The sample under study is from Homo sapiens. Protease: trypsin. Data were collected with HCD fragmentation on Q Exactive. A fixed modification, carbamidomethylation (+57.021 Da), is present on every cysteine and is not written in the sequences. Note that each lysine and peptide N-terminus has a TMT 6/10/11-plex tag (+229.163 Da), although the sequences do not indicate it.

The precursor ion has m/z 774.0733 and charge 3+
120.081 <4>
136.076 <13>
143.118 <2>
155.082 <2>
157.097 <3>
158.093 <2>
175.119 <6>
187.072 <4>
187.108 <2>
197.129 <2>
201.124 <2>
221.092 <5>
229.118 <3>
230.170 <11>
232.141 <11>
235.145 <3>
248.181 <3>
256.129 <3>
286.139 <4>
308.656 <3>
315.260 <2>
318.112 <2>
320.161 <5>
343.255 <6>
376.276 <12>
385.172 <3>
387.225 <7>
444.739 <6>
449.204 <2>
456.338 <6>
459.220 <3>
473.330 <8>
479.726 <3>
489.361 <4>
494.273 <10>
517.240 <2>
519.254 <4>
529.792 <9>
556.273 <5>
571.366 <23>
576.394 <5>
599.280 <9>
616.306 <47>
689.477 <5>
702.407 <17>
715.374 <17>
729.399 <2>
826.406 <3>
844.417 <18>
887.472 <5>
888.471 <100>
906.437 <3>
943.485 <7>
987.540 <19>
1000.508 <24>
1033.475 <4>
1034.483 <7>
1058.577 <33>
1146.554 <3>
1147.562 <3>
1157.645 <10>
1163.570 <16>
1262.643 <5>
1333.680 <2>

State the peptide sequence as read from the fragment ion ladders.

Precursor m/z = 774.0733, charge = 3+, neutral mass = 2319.198 Da.

y fragments, read from the C-terminus, starting with one water and one proton (19.018):
y1 175.119: +156.101 = R
y2 232.141: +57.022 = G
y ion 519.254: +287.113 = maybe T + W; order not shown
y ion 616.306: +97.052 = P
y ion 715.374: +99.068 = V
y ion 844.417: +129.043 = E
y ion 943.485: +99.068 = V
y ion 1000.508: +57.023 = G
y ion 1163.570: +163.062 = Y
y ion 1262.643: +99.073 = V
y ion 1333.680: +71.037 = A
Beyond the last y ion, up to the whole peptide (MH+): 986.53 = a stretch that the mass alone does not identify

b-ion series, N-terminus onward, starting at 1.007 (a proton):
b1 343.255: +342.248 = L/I with the terminal +229.16
b2 456.338: +113.083 = L/I
b3 571.366: +115.028 = D
b4 702.407: +131.041 = M
b ion 888.471: +186.064 = maybe W, or A + D, or E + G; order not shown
b ion 987.540: +99.069 = V
b ion 1058.577: +71.037 = A
b ion 1157.645: +99.068 = V

That gives LLDM<186.064>VAVYGVEVP<287.113>GR; these steps do not settle the rest. Any L could be I.

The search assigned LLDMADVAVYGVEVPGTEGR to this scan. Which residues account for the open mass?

186.064 Da is AD, whose residues add up to 186.064.
287.113 Da is GTE, whose residues add up to 287.112.
Peptide mass: 2319.198 Da (calculated).

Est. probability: 99%
Peak annotations: Imm-Y = 136.076, internal PG = 155.082, internal GV = 157.097, y(1)-NH3 = 158.093, y(1) = 175.119, internal AD = 187.072, internal VP = 197.129, internal LD-CO = 201.124, internal YG = 221.092, internal LD = 229.118, whole tag = 230.170, y(2) = 232.141, internal PGT = 256.129, internal ADV = 286.139, y(6)++ = 308.656, a(1) = 315.260, internal DMA = 318.112, internal VYG = 320.161, b(1) = 343.255, internal PGTE = 385.172, internal YGVE = 449.204, b(2) = 456.338, y(5) = 519.254, b(3) = 571.366, y(6)-NH3 = 599.280, y(6) = 616.306, b(4) = 702.407, y(7) = 715.374, y(8)-H2O = 826.406, y(8) = 844.417, b(6) = 888.471, y(9) = 943.485, b(7) = 987.540, y(10) = 1000.508, b(8) = 1058.577, y(11)-NH3 = 1146.554, y(11)-NH3 isotope = 1147.562, b(9) = 1157.645, y(11) = 1163.570, y(12) = 1262.643, y(13) = 1333.680